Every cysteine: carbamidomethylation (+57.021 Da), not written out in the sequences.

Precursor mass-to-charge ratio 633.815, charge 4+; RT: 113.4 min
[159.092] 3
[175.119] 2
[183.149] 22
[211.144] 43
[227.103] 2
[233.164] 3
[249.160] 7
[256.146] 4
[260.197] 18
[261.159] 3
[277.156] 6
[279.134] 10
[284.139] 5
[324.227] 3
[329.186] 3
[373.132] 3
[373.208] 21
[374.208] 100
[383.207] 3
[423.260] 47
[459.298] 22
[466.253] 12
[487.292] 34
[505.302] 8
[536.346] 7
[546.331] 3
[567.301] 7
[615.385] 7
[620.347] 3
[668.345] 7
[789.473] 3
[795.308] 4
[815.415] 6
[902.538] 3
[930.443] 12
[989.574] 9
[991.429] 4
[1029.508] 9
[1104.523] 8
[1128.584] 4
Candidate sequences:
1. QGDPNYHPVLPWVVDFTTPHGR: fairly confident, 90%
Chemical formula: C117H166N32O32
Matched intensity: 16%
Bond coverage: 8 of 21
Protein: WD repeat-containing protein 81 (WDR81, Q562E7)
Residues: 374-395
Organism: Homo sapiens
Measured neutral mass: 2531.231 Da
Fragment assignments: 930.443 [y8], 466.253 [y4], 1029.508 [y9], 1104.523 [b10-NH3], 668.345 [y6], 567.301 [y5], 815.415 [y7], 795.308 [b7-NH3], 1128.584 [y10], 991.429 [b9-NH3], 159.092 [imm. W], 175.119 [y1]

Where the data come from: The biological source of the sample is Homo sapiens. Experimental condition: material: retinal pigment epithelium, organelle-enriched fraction; clinical group: early AMD (Minnesota Grading System stage 2). Digestion was done with trypsin. Acquired on Orbitrap Fusion Lumos.